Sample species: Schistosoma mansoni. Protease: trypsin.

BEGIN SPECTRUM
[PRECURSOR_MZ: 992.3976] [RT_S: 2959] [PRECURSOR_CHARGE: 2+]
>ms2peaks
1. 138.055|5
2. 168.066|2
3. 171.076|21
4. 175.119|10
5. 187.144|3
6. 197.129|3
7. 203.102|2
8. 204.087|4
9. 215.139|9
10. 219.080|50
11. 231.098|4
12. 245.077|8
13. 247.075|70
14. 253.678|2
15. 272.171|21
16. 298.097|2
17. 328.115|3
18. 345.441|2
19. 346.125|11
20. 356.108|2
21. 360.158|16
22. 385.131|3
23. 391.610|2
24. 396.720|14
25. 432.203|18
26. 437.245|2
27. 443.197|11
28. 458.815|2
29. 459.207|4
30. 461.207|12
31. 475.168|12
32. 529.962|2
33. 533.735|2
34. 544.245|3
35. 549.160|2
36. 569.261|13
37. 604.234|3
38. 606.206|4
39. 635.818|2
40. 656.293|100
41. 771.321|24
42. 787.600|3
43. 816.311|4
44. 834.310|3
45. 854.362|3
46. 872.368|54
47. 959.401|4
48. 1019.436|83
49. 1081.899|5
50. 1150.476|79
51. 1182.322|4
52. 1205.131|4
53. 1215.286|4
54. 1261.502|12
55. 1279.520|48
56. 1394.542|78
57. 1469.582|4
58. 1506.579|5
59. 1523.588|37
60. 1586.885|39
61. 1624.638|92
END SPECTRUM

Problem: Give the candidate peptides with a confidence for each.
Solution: DMITEDEMFTDSHC(+57.02)PR (99%)

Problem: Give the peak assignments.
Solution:
| m/z | ion |
|---|---|
| 656.293 | y5 |
| 1624.638 | y13 |
| 1019.436 | y8 |
| 1150.476 | y9 |
| 1394.542 | y11 |
| 247.075 | b2 |
| 872.368 | y7 |
| 219.080 | a2 |
| 1279.520 | y10 |
| 1523.588 | y12 |
| 771.321 | y6 |
| 272.171 | y2 |
| 432.203 | y3 |
| 360.158 | b3 |
| 569.261 | y4 |
| 1261.502 | y10-H2O |
| 461.207 | b4 |
| 475.168 | internal TEDE |
| 346.125 | internal TED |
| 443.197 | b4-H2O |
| 175.119 | y1 |
| 215.139 | internal IT |
| 245.077 | internal ED |
| 231.098 | internal TE |
| 816.311 | b7-H2O |
| 459.207 | internal ITED |
| 197.129 | internal IT-H2O |
| 187.144 | internal IT-CO |
| 854.362 | y7-H2O |
| 385.131 | internal SHC(+57.02) |
| 328.115 | internal TED-H2O |
| 298.097 | internal HC(+57.02) |
| 203.102 | internal TE-CO |

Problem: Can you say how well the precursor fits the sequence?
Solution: With a calculated m/z of 992.3977, the error comes to -0.1 ppm.

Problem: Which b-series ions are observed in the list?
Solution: b2, b3 and b4.